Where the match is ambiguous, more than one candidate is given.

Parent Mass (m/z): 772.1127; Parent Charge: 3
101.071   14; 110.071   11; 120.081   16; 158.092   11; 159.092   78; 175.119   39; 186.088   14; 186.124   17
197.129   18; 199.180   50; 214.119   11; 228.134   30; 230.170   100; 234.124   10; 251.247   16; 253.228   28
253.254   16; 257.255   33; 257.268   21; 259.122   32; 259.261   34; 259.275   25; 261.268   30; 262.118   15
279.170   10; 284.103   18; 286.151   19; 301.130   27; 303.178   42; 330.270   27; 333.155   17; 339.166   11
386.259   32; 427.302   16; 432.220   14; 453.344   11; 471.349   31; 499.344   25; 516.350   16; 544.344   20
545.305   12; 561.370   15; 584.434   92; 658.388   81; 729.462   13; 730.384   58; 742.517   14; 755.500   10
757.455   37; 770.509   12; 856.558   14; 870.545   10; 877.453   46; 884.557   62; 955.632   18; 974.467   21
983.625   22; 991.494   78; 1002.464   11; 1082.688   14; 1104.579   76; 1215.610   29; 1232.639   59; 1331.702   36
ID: LIK(tmt)WNVVQINFGQIEQR 98%
Chemical formula: C104[13C]4H173N28[15N]O27
Error: +0.1 ppm
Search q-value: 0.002
Protein match: Uncharacterized protein (MGAL_10B050894, A0A8B6H2S7)
Residues: 150-166
Taxon: Mytilus galloprovincialis
Observed mass: 2313.316 Da
Stretches of unproven order: L1-K3, G12-Q13
Labelled peaks: y1 +R = 175.12, y2 +Q = 303.18, y3 +E = 432.22, y4 +I = 545.31, y6 +GQ = 730.38, y7 +F = 877.45, y8 +N = 991.49, y9 +I = 1104.58, y10 +Q = 1232.64, y11 +V = 1331.70, b3 +LIK(tmt) = 584.43, b4 +W = 770.51, b5 +N = 884.56, b6 +V = 983.63, b7 +V = 1082.69, y1-NH3 = 158.09, y2-NH3 = 286.15, y8-NH3 = 974.47, y10-NH3 = 1215.61, a2 = 199.18, a4 = 742.52, a5 = 856.56, a6 = 955.63, internal GQ = 186.09, internal NV-CO = 186.12, internal NV = 214.12, internal VQ = 228.13, internal NF-CO = 234.12, internal NF = 262.12, internal WN = 301.13, internal FGQ = 333.16, internal IK(tmt) = 471.35, internal K(tmt)W-CO = 516.35, internal K(tmt)W = 544.34, internal K(tmt)WN = 658.39, internal K(tmt)WNV = 757.46, imm(Q) = 101.07, imm(F) = 120.08, imm(W) = 159.09, whole tag = 230.17

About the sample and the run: The sample was prepared from Mytilus galloprovincialis. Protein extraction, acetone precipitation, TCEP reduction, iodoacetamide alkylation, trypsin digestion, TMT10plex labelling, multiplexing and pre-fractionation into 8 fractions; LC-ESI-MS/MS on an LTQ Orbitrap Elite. The sample: material: oocytes; multiplexed conditions: seawater control, DMSO 1.5 M, ethylene glycol 1.5 M, each cryoprotectant with flash freezing or monitored slow freezing; fraction: 8. Protein digestion was performed with trypsin. Acquired on LTQ Orbitrap Elite.